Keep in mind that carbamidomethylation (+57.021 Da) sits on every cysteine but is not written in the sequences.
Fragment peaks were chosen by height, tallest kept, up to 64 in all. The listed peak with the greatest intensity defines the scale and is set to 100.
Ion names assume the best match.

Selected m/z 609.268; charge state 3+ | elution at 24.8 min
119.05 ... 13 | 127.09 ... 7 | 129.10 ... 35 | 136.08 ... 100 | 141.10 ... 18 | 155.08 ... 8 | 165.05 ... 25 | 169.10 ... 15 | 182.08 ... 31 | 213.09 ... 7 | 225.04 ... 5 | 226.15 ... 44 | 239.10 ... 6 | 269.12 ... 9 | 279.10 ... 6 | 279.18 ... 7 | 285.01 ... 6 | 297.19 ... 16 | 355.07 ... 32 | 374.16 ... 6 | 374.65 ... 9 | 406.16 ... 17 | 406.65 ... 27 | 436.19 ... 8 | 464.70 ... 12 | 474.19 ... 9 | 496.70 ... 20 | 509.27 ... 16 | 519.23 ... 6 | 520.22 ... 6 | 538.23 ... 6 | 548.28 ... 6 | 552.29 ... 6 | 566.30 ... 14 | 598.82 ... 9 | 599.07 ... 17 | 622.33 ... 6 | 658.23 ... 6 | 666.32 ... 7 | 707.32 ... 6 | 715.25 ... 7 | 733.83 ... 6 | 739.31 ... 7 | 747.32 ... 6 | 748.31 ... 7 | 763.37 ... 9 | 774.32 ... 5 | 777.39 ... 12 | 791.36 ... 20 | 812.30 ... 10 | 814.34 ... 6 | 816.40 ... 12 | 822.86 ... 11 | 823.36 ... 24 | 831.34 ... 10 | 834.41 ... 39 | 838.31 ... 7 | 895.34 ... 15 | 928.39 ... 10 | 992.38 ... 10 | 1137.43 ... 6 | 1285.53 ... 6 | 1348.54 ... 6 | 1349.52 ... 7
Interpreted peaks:
- y1 +Y, 182.08
- y8, 838.31
- y9 +G, 895.34
- y10 +P, 992.38
- y10++, 496.70
- b2 +AP, 169.10
- b3 +K, 297.19
- b5 +PD, 509.27
- b6 +G, 566.30
- b9 +PGG, 777.39
- b10 +G, 834.41
- b19++, 822.86
- y2-NH3, 279.10
- y8-CH4SO, 774.32
- y9-CH4SO, 831.34
- y10-CH4SO, 928.39
- y10-CH4SO++, 464.70
- b3-H2O, 279.18
- b6-H2O, 548.28
- b10-H2O, 816.40
- a2, 141.10
- int. GP-CO, 127.09
- int. GP, 155.08
- int. PD, 213.09
- int. PK, 226.15
- int. GPGG, 269.12
- int. PGGSH, 436.19
- imm(Y), 136.08
ID: APKPDGPGGGPGGSHM[Oxidation]GGNY (0.90)
Mods: oxidation on M16
Molecular formula: C76H112N24O27S
Source protein: RNA-binding protein FUS (FUS, P35637)
Location: 449-468
Taxon: Homo sapiens
Precursor neutral mass: 1824.782 Da
Stretches of unproven order: A1-P2, P4-D5, P7-G9, G13-N19

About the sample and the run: The biological material was derived from Homo sapiens. Ion dissociation was performed by HCD.